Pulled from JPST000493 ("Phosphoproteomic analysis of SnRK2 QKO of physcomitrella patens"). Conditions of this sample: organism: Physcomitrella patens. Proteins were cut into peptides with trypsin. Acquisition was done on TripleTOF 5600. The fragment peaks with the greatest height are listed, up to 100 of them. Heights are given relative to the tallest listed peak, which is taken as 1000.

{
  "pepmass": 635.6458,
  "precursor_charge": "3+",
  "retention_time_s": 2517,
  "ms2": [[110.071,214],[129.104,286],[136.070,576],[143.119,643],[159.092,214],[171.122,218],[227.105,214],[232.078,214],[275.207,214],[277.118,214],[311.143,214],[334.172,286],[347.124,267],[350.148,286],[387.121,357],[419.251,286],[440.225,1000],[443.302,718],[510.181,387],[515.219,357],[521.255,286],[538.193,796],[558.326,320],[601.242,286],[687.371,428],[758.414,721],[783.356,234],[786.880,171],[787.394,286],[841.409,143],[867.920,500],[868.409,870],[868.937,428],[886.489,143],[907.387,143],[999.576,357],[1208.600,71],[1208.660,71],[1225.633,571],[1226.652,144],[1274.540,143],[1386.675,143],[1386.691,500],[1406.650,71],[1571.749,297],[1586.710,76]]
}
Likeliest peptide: AVYWC(cam)PELQAEDPAKK
Confidence in the match: high
PTMs: carbamidomethylation on C5
Elemental formula: C86H129N21O26S
Precursor mass error: +0.9 ppm
Matched intensity: 35%
Bond coverage: 8 of 15
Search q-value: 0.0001
Measured neutral mass: 1903.916 Da
Order not shown by the fragments: A1-V2, W4-C5, P6-Q9, P13-A14
Peak labels: 275.207 -> y2, 443.302 -> y4, 558.326 -> y5, 687.371 -> y6, 758.414 -> y7, 1225.633 -> y11, 1571.749 -> y13, 867.920 -> y14 2+, 334.172 -> b3, 1208.600 -> y11-NH3, 143.119 -> a2, 510.181 -> int YWC(cam), 159.092 -> imm W